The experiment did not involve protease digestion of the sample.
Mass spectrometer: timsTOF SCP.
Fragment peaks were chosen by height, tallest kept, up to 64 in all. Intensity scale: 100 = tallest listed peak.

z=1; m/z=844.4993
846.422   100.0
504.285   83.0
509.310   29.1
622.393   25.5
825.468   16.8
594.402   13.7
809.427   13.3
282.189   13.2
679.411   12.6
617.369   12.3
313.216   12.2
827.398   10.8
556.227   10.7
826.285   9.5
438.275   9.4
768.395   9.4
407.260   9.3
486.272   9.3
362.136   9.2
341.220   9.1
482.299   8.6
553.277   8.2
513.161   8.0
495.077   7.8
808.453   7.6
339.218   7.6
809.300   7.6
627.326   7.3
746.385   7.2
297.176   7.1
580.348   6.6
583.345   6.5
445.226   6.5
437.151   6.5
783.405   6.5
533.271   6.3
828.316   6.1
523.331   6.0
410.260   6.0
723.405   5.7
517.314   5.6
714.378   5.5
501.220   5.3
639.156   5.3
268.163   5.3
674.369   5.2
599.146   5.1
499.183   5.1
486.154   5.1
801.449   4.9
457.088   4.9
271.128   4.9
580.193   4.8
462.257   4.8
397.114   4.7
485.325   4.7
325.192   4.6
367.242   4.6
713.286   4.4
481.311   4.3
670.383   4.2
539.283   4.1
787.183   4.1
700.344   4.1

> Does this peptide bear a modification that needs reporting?
Negative.

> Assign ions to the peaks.
268.16 int GLP, 341.22 b4+, 438.28 b5+, 481.31 a6+, 504.29 y5+, 509.31 b6+, 594.40 a7+, 617.37 y6+, 622.39 b7+, 679.41 b8+

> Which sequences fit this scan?
- VAGLPALGF 99%